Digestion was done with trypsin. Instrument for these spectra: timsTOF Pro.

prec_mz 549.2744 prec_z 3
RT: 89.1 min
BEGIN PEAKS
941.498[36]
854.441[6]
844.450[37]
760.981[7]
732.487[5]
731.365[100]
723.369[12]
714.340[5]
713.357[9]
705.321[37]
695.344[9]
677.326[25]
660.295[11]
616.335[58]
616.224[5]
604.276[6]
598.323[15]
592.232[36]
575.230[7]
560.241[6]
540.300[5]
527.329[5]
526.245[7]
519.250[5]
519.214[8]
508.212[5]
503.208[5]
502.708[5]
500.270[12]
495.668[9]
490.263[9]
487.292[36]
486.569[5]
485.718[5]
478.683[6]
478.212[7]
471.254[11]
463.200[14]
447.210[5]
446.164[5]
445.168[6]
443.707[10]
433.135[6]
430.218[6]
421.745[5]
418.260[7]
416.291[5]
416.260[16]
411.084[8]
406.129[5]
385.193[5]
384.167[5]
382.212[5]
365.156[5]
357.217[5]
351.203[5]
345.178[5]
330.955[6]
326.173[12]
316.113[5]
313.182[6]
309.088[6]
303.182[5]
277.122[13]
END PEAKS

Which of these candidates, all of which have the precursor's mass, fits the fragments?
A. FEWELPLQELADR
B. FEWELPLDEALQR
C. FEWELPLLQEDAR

(B)
b and y ion matches: 8 for A, 12 for B and 8 for C.

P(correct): 0.99
Identified fragments: 277.122: b2, 303.182: y2, 316.113: internal DEA, 416.260: y3, 445.168: internal EWE, 463.200: b3, 471.254: y8^2, 487.292: y4, 526.245: internal PLDEA, 592.232: b4, 598.323: y5-H2O, 616.335: y5, 677.326: a5, 705.321: b5, 713.357: y6-H2O, 714.340: y6-NH3, 731.365: y6, 844.450: y7, 941.498: y8